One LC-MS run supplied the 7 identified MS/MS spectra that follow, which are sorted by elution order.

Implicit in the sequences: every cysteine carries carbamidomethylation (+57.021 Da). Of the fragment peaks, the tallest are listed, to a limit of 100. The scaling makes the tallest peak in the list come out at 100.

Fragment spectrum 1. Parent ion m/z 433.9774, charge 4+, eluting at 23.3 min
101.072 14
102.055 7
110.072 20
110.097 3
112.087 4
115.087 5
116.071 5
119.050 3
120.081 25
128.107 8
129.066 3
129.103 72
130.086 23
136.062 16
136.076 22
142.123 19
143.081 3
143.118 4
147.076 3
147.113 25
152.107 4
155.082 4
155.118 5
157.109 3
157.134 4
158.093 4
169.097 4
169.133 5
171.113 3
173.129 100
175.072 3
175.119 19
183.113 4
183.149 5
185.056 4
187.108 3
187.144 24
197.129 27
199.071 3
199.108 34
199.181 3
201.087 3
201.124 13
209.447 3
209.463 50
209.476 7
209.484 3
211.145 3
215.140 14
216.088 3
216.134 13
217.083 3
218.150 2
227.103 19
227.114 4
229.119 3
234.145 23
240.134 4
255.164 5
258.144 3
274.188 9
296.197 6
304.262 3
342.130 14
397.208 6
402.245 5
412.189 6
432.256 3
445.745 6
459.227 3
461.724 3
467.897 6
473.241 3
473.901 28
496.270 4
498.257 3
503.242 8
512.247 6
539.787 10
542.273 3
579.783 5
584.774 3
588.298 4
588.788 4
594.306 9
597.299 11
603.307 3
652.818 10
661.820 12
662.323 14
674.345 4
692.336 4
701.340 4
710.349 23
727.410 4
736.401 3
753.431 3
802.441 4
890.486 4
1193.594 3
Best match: ITVPEDSTHRVTYSK 0.99
Peak annotations:
immonium E: 102.055
immonium H: 110.072
immonium R-NH3: 112.087
y1-H2O: 129.103
y1-NH3: 130.086
immonium Y: 136.076
y1: 147.113
a2: 187.144
b2-H2O: 197.129
y3^2: 199.108
b2: 215.140
y2-H2O: 216.134
y2: 234.145
b3-H2O: 296.197
internal PED: 342.130
y3: 397.208
y7^2: 445.745
y12^3: 473.901
y8^2: 496.270
y4: 498.257
y9^2: 539.787
y10-H2O^2: 588.298
y10-NH3^2: 588.788
y10^2: 597.299
y11-H2O^2: 652.818
y11^2: 661.820
y11^2 M+1: 662.323
y12-H2O^2: 701.340
y12^2: 710.349
y6-NH3: 736.401
y6: 753.431
y7: 890.486
y10: 1193.594

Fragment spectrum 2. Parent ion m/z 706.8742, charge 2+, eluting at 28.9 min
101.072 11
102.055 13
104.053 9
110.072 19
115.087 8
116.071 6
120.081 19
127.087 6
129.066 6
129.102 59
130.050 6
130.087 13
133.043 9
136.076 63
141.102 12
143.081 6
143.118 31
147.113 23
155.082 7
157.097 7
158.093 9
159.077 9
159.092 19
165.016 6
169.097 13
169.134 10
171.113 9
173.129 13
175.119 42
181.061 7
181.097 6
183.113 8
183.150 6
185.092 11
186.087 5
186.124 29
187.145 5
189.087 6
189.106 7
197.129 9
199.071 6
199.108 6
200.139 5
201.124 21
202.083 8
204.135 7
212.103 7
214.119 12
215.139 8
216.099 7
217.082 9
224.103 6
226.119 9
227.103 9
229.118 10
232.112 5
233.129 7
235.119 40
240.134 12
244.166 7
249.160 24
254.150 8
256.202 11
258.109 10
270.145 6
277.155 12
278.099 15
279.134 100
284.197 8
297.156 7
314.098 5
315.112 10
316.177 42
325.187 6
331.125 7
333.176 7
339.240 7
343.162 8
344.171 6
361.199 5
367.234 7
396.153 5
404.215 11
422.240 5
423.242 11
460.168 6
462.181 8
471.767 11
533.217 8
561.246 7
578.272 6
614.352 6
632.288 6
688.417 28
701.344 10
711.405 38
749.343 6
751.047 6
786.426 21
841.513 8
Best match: AVGNERPTINWR 0.90
Peak annotations:
immonium E: 102.055
a2: 143.118
y1-NH3: 158.093
immonium W: 159.092
b2: 171.113
y1: 175.119
a3: 200.139
y2-NH3: 344.171
y2: 361.199
y7^2: 471.767
y6: 786.426

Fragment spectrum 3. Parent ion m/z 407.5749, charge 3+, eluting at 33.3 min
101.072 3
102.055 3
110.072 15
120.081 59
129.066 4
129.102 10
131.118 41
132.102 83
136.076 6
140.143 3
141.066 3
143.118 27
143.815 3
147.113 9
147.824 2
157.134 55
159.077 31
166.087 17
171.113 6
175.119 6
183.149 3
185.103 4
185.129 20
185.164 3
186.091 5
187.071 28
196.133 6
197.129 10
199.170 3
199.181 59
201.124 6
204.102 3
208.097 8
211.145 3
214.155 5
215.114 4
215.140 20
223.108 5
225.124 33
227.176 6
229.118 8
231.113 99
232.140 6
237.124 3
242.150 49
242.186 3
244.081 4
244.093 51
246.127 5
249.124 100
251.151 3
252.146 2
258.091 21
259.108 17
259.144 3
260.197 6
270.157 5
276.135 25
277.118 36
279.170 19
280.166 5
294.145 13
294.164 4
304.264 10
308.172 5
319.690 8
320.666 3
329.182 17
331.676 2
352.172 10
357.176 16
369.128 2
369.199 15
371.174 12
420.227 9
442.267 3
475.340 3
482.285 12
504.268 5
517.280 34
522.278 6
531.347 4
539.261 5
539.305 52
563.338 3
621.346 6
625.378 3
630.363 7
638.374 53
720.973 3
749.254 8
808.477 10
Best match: LIDAGIVGLHRG 0.99
Peak annotations:
immonium H: 110.072
y3^2: 185.103
a2: 199.181
y2-NH3: 215.114
b2: 227.176
y2: 232.140
y5^2: 270.157
y6^2: 319.690
y3-NH3: 352.172
y3: 369.199
y4: 482.285
y5-NH3: 522.278
y5: 539.305
y6-NH3: 621.346
y6: 638.374
y8: 808.477

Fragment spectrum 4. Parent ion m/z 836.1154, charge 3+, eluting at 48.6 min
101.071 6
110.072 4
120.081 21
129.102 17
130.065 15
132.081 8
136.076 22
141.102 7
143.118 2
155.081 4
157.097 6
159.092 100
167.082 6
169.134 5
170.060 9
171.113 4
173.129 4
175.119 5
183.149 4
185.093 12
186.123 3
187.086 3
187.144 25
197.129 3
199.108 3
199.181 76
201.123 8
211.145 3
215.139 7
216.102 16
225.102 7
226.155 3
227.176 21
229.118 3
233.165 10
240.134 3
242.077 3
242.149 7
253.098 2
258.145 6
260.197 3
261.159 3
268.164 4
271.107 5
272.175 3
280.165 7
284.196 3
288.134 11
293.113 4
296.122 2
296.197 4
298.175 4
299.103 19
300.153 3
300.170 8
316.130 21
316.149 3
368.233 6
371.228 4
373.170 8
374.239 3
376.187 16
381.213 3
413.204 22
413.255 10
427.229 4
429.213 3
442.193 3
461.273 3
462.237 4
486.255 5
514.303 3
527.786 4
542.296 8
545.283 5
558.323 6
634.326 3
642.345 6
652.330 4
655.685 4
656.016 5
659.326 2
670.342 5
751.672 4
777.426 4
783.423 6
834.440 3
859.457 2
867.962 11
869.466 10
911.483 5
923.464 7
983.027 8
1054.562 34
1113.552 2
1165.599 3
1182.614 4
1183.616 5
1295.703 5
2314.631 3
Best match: IIWEPSLDSGLLQPGGREPSGGKL 0.90
Peak annotations:
immonium Q: 101.071
immonium W: 159.092
a2: 199.181
b2: 227.176
internal SGL-H2O: 240.134
internal SGL: 258.145
y2: 260.197
internal PSL-H2O: 280.165
internal GLL: 284.196
internal PSL: 298.175
internal SLD: 316.149
internal SGLL: 371.228
internal LDSG: 373.170
y4: 374.239
internal PSLD: 413.204
b3: 413.255
internal PSGGK: 427.229
internal IWE: 429.213
y5: 461.273
a4: 514.303
y11^2: 527.786
b4: 542.296
y6: 558.323
y7-NH3: 670.342
y17^2: 834.440
y20^2: 983.027
y11: 1054.562
y12-NH3: 1165.599
y12: 1182.614
y12 M+1: 1183.616
y13: 1295.703

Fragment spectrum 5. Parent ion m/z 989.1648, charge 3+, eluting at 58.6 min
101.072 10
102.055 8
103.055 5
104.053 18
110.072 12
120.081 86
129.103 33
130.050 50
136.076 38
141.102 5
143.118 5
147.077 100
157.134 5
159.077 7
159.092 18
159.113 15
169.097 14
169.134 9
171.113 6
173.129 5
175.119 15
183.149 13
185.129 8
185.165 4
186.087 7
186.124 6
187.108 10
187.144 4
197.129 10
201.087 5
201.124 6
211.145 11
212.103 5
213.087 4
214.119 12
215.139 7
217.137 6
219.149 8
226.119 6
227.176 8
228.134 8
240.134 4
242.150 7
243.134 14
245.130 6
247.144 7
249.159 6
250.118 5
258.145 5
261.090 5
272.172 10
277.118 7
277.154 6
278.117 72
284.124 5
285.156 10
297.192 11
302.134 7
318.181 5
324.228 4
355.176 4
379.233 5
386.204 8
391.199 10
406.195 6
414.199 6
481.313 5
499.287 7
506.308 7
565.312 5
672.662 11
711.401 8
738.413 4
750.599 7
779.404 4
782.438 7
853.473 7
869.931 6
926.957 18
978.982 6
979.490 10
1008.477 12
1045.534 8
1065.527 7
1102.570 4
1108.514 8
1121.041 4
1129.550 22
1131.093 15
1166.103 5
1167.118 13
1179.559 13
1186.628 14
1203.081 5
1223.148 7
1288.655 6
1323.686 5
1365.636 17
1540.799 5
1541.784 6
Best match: SVDPAKLAAADKDGDGNLNYLEFVALMQ 0.90
Peak annotations:
immonium Q: 101.072
immonium E: 102.055
immonium M: 104.053
immonium F: 120.081
y1-NH3: 130.050
immonium Y: 136.076
internal VA-CO: 143.118
y1: 147.077
internal LA-CO: 157.134
a2: 159.113
b2-H2O: 169.097
internal VA: 171.113
internal LA: 185.129
b2: 187.108
internal DP: 213.087
internal AAA: 214.119
internal LE-CO: 215.139
internal LM-CO: 217.137
internal FV-CO: 219.149
internal NL: 228.134
internal LE: 243.134
internal LM: 245.130
internal FV: 247.144
internal YL-CO: 249.159
y2-NH3: 261.090
internal EF: 277.118
internal YL: 277.154
y2: 278.117
b3-H2O: 284.124
internal GNL: 285.156
internal PAK: 297.192
b3: 302.134
internal FVA: 318.181
internal AADK: 386.204
y3: 391.199
internal YLE: 406.195
internal PAKLA: 481.313
b7: 711.401
b8: 782.438
b9: 853.473
b18^2: 869.931
b19^2: 926.957
b20^2: 1008.477
b22-NH3^2: 1121.041
b22^2: 1129.550
b23^2: 1203.081

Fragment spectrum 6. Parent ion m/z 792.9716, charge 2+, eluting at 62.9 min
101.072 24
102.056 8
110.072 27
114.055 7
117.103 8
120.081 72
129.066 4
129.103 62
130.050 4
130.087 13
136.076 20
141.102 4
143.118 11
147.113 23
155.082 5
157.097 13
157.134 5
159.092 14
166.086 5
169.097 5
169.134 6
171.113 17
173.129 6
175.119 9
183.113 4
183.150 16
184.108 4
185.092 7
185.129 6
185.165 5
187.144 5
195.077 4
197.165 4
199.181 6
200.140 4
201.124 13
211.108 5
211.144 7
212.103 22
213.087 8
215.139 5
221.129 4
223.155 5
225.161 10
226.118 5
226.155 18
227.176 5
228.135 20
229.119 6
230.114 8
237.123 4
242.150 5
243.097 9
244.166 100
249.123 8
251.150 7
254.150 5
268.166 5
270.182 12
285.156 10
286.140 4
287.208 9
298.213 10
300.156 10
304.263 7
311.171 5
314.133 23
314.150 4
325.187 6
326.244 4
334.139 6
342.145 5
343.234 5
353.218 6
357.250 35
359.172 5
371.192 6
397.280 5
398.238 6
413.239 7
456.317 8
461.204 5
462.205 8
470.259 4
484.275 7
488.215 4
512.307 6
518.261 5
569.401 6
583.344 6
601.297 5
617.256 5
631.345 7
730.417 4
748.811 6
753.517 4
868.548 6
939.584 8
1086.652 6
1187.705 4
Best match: LGVQTFADALLVLPK 0.99
Peak annotations:
immonium Q: 101.072
immonium F: 120.081
y1-H2O: 129.103
y1-NH3: 130.087
a2: 143.118
y1: 147.113
b2: 171.113
y2-H2O: 226.155
y2: 244.166
b3: 270.182
internal GVQ: 285.156
internal ALL: 298.213
internal DAL: 300.156
internal LLV: 326.244
internal FAD: 334.139
y3: 357.250
internal ADAL: 371.192
internal ALLV: 397.280
b4: 398.238
internal DALL: 413.239
y4: 456.317
y5: 569.401
y7: 753.517
y8: 868.548
y9: 939.584
y10: 1086.652
y11: 1187.705

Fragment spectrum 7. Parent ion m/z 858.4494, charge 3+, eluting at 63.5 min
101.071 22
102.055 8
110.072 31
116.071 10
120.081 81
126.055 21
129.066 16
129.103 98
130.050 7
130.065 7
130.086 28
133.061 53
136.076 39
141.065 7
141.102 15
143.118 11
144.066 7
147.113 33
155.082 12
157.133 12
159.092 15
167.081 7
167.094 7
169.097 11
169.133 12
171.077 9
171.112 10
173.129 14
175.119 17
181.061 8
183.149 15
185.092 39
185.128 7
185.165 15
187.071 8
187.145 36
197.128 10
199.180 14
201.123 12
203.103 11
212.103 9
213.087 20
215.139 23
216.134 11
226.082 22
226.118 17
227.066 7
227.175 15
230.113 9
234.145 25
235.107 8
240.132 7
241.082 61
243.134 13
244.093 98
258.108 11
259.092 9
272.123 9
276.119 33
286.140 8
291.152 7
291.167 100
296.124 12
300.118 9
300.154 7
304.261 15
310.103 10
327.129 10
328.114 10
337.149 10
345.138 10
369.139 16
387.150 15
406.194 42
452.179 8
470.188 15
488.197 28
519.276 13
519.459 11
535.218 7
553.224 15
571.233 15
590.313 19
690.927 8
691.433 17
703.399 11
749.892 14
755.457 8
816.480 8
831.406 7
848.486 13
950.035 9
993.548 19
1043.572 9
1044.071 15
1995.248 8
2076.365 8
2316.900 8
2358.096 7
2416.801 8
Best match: [Acetyl]-TDQTTSTTGEEPLRVVLLAIDGSK 0.99
Peak annotations:
immonium Q: 101.071
immonium E: 102.055
a1: 116.071
y1-H2O: 129.103
y1-NH3: 130.086
b1: 144.066
y1: 147.113
y2-H2O: 216.134
y2: 234.145
b2-H2O: 241.082
b2: 259.092
internal IDG: 286.140
y3: 291.167
internal AID: 300.154
internal DQT-H2O: 327.129
internal DQT: 345.138
b3-H2O: 369.139
b3: 387.150
y4: 406.194
b4-H2O: 470.188
b4: 488.197
y5: 519.276
b5-H2O: 571.233
y6: 590.313
y13^2: 690.927
y7: 703.399
y14^2: 755.457
y8: 816.480
y16^2: 848.486
y20^2: 1043.572
y20^2 M+1: 1044.071

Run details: The sample was prepared from Macrostomum lignano. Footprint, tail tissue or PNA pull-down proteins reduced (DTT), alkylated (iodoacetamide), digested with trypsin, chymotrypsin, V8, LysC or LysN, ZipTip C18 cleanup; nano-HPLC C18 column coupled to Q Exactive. Conditions of this sample: strain: DV1. Protein digestion was performed with trypsin. The measurements used Q Exactive as the mass spectrometer and HCD for fragmentation.